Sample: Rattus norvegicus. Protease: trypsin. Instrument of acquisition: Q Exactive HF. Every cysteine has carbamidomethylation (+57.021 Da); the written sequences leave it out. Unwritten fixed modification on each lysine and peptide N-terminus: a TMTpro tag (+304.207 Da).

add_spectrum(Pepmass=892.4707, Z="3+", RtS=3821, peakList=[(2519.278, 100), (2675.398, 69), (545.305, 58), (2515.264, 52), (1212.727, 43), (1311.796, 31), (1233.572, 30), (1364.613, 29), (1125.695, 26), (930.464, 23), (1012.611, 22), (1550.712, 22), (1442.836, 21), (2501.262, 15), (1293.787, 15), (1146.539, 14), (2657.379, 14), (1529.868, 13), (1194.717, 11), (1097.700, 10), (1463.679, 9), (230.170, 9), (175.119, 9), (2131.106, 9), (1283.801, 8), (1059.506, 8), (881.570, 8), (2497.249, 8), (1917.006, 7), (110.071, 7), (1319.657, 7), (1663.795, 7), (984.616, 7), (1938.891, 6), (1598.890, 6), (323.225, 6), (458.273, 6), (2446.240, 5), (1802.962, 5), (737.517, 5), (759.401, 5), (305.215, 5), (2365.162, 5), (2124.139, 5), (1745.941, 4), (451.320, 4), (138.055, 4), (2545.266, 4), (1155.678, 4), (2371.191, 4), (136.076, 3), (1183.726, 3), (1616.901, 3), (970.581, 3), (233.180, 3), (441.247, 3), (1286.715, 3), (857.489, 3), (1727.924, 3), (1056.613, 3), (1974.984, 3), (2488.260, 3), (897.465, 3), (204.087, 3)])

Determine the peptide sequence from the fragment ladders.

Precursor m/z = 892.4707, charge = 3+, neutral mass = 2674.390 Da.

Starting from water plus a proton (19.018), the y series reads from the C-terminus:
y1 175.119: +156.101 = R
y(n) 458.273: +283.154 = a gap, left open
y(n) 545.305: +87.032 = S
y(n) 759.401: +214.096 = a gap that could be D + V
y(n) 930.464: +171.063 = a gap that could be G + N
y(n) 1059.506: +129.042 = E
y(n) 1146.539: +87.033 = S
y(n) 1233.572: +87.033 = S
y(n) 1364.613: +131.041 = M
y(n) 1463.679: +99.066 = V
y(n) 1550.712: +87.033 = S
y(n) 1663.795: +113.083 = L/I
y(n) 1938.891: +275.096 = a gap that could be M(+15.99) + Q
MH+ minus the last y ion: 736.51 = K(+304.21) with the terminal +304.21

Start at 1.007 (a proton) and follow the b series from the N-terminus:
b1 737.517: +736.510 = K(+304.21) with the terminal +304.21
b3 881.570: +144.053 = a gap that could be G + S
b4 1012.611: +131.041 = M
b5 1125.695: +113.084 = L/I
b6 1212.727: +87.032 = S
b7 1311.796: +99.069 = V
b8 1442.836: +131.040 = M
b9 1529.868: +87.032 = S
b10 1616.901: +87.033 = S
b11 1745.941: +129.040 = E
b12 1802.962: +57.021 = G
b13 1917.006: +114.044 = N
b15 2131.106: +214.100 = a gap that could be D + V

From these steps alone: K<144.053>MLSVMSSEGN<214.100>S<283.154>R. Mass does not tell L from I, so L stands for either.

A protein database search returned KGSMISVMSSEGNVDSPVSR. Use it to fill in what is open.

- GS: calculated 144.053, observed 144.053
- VD: calculated 214.095, observed 214.100
- PVS: calculated 283.153, observed 283.154
Total: 2674.392 Da calculated, 2674.390 Da from the precursor.

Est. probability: 99%
Ions assigned:
175.119: y1
458.273: y4
545.305: y5
759.401: y7
930.464: y9
1059.506: y10
1146.539: y11
1233.572: y12
1364.613: y13
1463.679: y14
1550.712: y15
1663.795: y16
1938.891: y19
737.517: b1
881.570: b3
1012.611: b4
1125.695: b5
1212.727: b6
1311.796: b7
1442.836: b8
1529.868: b9
1616.901: b10
1745.941: b11
1802.962: b12
1917.006: b13
2131.106: b15
441.247: y4-NH3
1194.717: b6-H2O
1293.787: b7-H2O
1598.890: b10-H2O
1727.924: b11-H2O
984.616: a4
1097.700: a5
1283.801: a7
2675.398: precursor
305.215: whole tag